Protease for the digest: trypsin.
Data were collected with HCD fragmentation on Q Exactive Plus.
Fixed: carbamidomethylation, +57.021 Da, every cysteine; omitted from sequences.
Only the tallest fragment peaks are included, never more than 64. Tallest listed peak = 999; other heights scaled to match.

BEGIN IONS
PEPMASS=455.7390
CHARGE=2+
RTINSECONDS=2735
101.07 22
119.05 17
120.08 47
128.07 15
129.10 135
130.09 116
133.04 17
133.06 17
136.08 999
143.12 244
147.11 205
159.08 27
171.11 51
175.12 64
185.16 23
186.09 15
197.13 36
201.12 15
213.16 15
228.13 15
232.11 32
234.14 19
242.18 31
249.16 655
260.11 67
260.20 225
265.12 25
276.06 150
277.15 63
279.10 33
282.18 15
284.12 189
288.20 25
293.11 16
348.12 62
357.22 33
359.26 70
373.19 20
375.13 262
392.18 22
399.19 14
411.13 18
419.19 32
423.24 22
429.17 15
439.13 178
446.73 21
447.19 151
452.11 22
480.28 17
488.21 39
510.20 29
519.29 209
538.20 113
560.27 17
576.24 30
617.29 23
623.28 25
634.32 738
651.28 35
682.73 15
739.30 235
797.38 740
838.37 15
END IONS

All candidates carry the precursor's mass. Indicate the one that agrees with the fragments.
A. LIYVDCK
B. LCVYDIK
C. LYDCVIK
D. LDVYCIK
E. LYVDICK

C
Matches among the b and y ions: 3 for A, 6 for B, 10 for C, 5 for D and 5 for E.

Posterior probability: 0.99
Fragment ions: 129.10 -> y(1)-H2O; 130.09 -> y(1)-NH3; 133.04 -> Imm-C(cam); 136.08 -> Imm-Y; 147.11 -> y(1); 185.16 -> int(VI-CO); 213.16 -> int(VI); 232.11 -> int(CV-CO); 242.18 -> y(2)-H2O; 249.16 -> a(2); 260.11 -> int(CV); 260.20 -> y(2); 276.06 -> int(DC); 277.15 -> b(2); 279.10 -> int(YD); 359.26 -> y(3); 373.19 -> int(CVI); 375.13 -> int(DCV); 392.18 -> b(3); 399.19 -> y(6)²⁺; 439.13 -> int(YDC); 488.21 -> int(DCVI); 519.29 -> y(4); 538.20 -> int(YDCV); 617.29 -> y(5)-NH3; 623.28 -> a(5); 634.32 -> y(5); 651.28 -> b(5); 797.38 -> y(6)